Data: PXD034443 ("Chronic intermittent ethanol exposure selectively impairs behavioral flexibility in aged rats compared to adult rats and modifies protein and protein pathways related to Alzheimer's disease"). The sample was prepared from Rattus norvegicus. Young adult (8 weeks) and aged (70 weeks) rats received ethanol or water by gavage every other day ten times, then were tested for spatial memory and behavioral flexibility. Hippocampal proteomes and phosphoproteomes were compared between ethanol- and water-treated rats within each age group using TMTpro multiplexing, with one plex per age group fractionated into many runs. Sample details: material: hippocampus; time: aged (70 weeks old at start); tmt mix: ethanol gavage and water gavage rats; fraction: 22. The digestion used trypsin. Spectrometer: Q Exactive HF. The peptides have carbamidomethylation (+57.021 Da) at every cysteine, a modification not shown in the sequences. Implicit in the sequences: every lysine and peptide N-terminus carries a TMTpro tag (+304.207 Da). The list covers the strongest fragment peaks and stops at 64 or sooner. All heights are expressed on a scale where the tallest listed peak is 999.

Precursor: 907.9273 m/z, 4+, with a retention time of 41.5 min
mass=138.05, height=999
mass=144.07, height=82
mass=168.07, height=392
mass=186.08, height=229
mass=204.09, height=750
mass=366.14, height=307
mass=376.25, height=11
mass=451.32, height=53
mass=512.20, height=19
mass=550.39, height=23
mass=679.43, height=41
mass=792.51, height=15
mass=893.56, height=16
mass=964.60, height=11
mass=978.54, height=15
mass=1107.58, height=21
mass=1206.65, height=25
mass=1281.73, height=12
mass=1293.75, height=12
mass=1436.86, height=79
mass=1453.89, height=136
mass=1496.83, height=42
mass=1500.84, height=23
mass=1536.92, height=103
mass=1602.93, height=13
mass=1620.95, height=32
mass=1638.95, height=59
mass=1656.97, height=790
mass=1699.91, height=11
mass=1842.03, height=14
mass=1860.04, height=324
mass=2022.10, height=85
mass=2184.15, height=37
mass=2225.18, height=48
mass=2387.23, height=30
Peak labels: 451.32 (y1); 550.39 (y2); 679.43 (y3); 792.51 (y4); 893.56 (y5); 964.60 (y6); 376.25 (b1); 138.05 (HexNAc fragment); 144.07 (HexNAc fragment); 168.07 (HexNAc-2H2O); 186.08 (HexNAc-H2O); 204.09 (HexNAc); 366.14 (HexHexNAc); 512.20 (HexHexNAcFuc); 1453.89 (Y0); 1656.97 (Y1); 1860.04 (Y2); 2022.10 (Y3); 2184.15 (Y4)
First choice: AN[+2174.7983]ATIEVK
Estimated confidence: probable
Modifications: an N-glycan of composition HexNAc6Hex5Fuc1 on N2 | Formula: C136[13C]14H252N18[15N]4O78 | Precursor error: +0.6 ppm | Intensity explained: 89% | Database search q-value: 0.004 | From protein: Neuroplastin (Nptn, P97546) | Location: 227-234 | Residues the ladder does not order: none